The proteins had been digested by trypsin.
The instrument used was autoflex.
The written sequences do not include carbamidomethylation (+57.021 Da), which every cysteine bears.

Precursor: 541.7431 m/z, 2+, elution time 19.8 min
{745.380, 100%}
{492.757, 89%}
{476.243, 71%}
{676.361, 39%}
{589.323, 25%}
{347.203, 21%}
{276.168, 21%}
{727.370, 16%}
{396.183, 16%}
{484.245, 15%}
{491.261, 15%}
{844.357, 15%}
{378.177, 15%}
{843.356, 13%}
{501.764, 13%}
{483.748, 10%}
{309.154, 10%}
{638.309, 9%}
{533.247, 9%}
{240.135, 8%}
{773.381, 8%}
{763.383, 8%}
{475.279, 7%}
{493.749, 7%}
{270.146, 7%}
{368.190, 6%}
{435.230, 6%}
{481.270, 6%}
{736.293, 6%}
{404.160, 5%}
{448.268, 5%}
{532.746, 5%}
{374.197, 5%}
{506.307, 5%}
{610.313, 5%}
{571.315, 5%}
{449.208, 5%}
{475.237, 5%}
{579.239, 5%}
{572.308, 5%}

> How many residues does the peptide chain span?
Its length is 9 residues.

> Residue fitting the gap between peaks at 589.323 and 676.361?
Observed 87.038, residue mass 87.032, matched to serine (S).

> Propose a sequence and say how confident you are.
[Gln->pyro-Glu]-QKS[Phospho]SLEATR
Estimated probability: 0.98
Not ruled out: none close

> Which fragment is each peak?
240.14	b2
276.17	y2
309.15	b3-H3PO4
347.20	y3
396.18	b4-H3PO4
476.24	y4
492.76	precursor-H3PO4^2+
532.75	precursor-H2O^2+
571.32	y5-H2O
572.31	y5-NH3
589.32	y5
638.31	b6-H3PO4
676.36	y6
736.29	b6
745.38	y7-H3PO4
843.36	y7

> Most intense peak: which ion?
That peak, m/z 745.380, is y7-H3PO4: the last 7 residues (SSLEATR), charge 1+ after loss of phosphoric acid.

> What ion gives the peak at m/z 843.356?
m/z 843.356 is labelled y7, which refers to the last 7 residues (SSLEATR), charge 1+.

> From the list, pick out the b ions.
b2 and b6.